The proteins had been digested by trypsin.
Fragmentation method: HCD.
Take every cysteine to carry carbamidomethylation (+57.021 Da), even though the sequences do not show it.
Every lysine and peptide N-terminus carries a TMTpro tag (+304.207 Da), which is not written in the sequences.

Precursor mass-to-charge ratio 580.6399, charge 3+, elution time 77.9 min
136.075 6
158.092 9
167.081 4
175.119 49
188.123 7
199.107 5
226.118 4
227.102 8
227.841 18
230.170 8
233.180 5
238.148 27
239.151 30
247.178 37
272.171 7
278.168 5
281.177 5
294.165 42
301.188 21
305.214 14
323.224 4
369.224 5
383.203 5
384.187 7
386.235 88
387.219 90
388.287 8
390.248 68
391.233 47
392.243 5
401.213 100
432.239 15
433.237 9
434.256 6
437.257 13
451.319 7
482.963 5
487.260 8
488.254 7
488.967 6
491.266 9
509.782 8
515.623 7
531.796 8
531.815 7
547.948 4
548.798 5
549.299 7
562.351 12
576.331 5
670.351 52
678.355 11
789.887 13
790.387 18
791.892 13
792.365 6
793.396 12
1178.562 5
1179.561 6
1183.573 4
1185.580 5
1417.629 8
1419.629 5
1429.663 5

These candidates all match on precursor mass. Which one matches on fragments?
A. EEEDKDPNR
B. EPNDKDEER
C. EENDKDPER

EENDKDPER, listed as C. How many b and y ions match? 2 for A, 2 for B and 5 for C.

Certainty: high, 95%
Fragment matches:
- y3, 401.213
- b6++, 670.351
- y1, 175.119
- whole tag, 305.214
- y1-NH3, 158.092
- y3-NH3, 384.187
- b4, 792.365
- b1, 434.256
- y3-H2O, 383.203